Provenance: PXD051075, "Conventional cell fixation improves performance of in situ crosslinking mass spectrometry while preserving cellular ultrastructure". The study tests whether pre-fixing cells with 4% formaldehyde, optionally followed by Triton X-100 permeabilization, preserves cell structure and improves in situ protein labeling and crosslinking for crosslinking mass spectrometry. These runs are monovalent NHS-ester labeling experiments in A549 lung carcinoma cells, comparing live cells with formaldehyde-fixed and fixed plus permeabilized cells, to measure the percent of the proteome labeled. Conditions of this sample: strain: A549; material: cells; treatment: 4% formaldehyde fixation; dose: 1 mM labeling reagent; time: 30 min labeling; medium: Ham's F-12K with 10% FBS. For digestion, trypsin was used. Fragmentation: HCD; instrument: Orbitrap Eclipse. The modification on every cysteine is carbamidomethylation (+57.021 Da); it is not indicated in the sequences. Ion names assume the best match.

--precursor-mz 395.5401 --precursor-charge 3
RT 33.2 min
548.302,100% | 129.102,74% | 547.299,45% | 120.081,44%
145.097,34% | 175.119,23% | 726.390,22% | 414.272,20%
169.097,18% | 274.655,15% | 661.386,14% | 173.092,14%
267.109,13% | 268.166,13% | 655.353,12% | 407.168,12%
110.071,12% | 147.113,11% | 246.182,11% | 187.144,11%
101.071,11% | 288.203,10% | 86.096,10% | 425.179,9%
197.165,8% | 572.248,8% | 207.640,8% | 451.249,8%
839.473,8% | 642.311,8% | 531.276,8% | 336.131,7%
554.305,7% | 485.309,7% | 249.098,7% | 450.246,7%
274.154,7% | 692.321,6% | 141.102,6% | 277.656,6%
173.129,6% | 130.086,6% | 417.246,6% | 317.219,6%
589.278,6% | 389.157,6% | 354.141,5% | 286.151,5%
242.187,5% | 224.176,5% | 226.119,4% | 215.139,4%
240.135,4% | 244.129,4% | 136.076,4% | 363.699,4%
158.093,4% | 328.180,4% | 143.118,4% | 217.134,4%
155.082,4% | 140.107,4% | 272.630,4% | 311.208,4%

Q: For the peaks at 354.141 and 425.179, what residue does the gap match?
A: Spacing 71.038 -> alanine (A), residue mass 71.037.

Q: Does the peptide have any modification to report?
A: No modifications to list.

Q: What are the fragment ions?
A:
m/z 147.113: y1
m/z 246.182: y2
m/z 317.219: y3
m/z 414.272: y4
m/z 207.640: y4^2+
m/z 485.309: y5
m/z 267.109: b2
m/z 354.141: b3
m/z 425.179: b4
m/z 572.248: b5
m/z 129.102: y1-H2O
m/z 130.086: y1-NH3
m/z 249.098: b2-H2O
m/z 336.131: b3-H2O
m/z 407.168: b4-H2O
m/z 240.135: internal-APA
m/z 268.166: internal-PAV
m/z 101.071: Imm-Q
m/z 110.071: Imm-H
m/z 120.081: Imm-F

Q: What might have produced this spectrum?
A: EHSAFQAPAVK
Confidence in the match: 0.99
Further peaks fit a co-eluting peptide: TAATLATHELR, 3+, precursor 395.22. Ions: b2 173.092, y1 175.119, b3 244.129, y2 288.203, y3 417.246, y4 554.305, y5 655.353, y6 726.390, y7 839.473